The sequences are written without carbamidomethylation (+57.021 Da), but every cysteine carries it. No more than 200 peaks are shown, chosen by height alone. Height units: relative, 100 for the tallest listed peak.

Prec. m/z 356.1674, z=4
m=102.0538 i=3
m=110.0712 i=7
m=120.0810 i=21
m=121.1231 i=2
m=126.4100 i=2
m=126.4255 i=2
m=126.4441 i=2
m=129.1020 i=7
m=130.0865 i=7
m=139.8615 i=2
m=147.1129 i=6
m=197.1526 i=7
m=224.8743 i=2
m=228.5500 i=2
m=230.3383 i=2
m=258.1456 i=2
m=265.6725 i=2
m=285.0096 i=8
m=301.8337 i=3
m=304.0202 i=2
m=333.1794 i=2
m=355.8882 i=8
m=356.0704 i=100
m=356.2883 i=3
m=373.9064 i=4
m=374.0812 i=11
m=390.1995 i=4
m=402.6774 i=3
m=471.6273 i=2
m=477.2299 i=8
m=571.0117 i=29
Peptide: FRDM[Oxidation]EHLSGGEK
How sure: 0.90
Theoretical neutral mass: 1420.6405 Da; Precursor mass error: -0.0 ppm; Cleavages seen: 4 of 11
Labelled peaks: Imm-E (102.0538) | Imm-H (110.0712) | Imm-F (120.0810) | y1-H2O (129.1020) | y1-NH3 (130.0865) | y1 (147.1129) | y2-H2O (258.1456) | y3 (333.1794) | y4 (390.1995) | y5 (477.2299)

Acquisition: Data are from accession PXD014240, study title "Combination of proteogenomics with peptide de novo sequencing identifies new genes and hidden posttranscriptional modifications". The sample was obtained from Sordaria macrospora. The sample: strain: R19027 (wild type); genotype: wild type; genome: PRJNA391581; material: mycelium; time: 7 days; medium: BMM liquid medium; method: trypsin digestion, pH 8. Peptides were generated by digestion with trypsin.